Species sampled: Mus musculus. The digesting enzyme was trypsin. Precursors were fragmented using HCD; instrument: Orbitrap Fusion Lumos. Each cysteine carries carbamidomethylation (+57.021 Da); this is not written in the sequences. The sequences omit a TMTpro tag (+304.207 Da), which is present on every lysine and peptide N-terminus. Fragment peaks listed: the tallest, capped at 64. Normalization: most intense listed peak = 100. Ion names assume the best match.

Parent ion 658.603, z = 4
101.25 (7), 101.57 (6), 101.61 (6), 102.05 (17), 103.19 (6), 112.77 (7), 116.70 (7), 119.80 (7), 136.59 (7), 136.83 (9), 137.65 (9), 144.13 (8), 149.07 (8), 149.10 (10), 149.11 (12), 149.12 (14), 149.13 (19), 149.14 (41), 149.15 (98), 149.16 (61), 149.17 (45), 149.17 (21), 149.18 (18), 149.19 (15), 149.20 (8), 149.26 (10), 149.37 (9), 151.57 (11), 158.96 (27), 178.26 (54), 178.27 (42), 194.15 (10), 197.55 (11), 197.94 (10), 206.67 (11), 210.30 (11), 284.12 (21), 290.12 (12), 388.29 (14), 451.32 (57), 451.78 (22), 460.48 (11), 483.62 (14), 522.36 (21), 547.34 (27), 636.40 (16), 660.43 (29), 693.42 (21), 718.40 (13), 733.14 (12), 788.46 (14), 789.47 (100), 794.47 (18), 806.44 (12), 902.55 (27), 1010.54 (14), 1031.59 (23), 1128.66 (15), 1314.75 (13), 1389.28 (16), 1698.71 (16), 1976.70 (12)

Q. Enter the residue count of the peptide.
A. 19 amino acid residues.

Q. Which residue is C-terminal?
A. Lysine, written K.

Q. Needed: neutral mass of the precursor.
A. 2630.383 Da = 4 × (m/z − 1.00728).

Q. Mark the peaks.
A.
ion	m/z
y1	451.32
y2	522.36
y3	636.40
y4	693.42
y5	794.47
y7	1010.54
b2	547.34
b3	660.43
b4	789.47
b5	902.55
b6	1031.59
int(AMS)	290.12
imm E	102.05

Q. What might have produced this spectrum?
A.
  ELLELEAMSMAVESTGNAK, 99%

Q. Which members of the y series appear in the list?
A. y1, y2, y3, y4, y5 and y7.

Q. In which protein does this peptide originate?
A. Major vault protein (Mvp, Q9EQK5), residues 705 to 723.